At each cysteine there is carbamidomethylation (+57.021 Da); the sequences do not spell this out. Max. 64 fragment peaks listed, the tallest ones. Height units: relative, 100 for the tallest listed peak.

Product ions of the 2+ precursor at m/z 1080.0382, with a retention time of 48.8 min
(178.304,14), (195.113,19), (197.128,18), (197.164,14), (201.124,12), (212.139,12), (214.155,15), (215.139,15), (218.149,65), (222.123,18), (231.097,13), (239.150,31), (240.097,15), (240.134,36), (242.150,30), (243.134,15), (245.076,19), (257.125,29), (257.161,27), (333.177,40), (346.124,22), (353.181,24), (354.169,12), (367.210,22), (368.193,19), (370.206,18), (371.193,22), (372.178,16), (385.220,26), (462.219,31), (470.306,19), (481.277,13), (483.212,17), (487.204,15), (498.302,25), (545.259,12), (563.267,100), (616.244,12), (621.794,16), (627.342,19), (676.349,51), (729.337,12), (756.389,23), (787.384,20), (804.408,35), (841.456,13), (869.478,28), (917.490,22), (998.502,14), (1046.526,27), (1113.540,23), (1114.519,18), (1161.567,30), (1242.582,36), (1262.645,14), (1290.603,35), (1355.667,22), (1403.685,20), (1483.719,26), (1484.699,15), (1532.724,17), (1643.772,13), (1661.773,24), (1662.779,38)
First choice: KQQIEELEDELQITEDAK - 99%
Elemental formula: C91H151N23O37 | Precursor error: -1.1 ppm | Explained intensity: 86% | Bond coverage: 15 of 17 | Stretches of unproven order: K1-Q2, A17-K18
Interpreted peaks: 218.15 is y2, 333.18 is y3, 462.22 is y4, 563.27 is y5, 676.35 is y6, 804.41 is y7, 917.49 is y8, 1046.53 is y9, 1161.57 is y10, 1290.60 is y11, 1403.69 is y12, 1532.72 is y13, 1661.77 is y14, 257.16 is b2, 385.22 is b3, 498.30 is b4, 627.34 is b5, 756.39 is b6, 869.48 is b7, 998.50 is b8, 1113.54 is b9, 1242.58 is b10, 621.79 is b10++, 1355.67 is b11, 1483.72 is b12, 201.12 is y2-NH3, 545.26 is y5-H2O, 787.38 is y7-NH3, 1643.77 is y14-H2O, 239.15 is b2-H2O, 240.13 is b2-NH3, 367.21 is b3-H2O, 368.19 is b3-NH3, 481.28 is b4-NH3, 470.31 is a4, 197.13 is int(IT-H2O), 214.16 is int(QI-CO), 215.14 is int(IT), 231.10 is int(TE), 242.15 is int(QI), 243.13 is int(IE), 245.08 is int(ED), 257.13 is int(QQ), 346.12 is int(TED), 353.18 is int(QIE-H2O), 370.21 is int(QQI), 371.19 is int(QIE), 372.18 is int(IEE), 487.20 is int(ELED), 1662.78 is y14 M+1

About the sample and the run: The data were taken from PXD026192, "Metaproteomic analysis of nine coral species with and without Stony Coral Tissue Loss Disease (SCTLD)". Sample details: organism: Meandrina meandrites; material: coral nubbin (tissue with skeleton). The protease used was trypsin. The mass spectrometer was Orbitrap Fusion Lumos.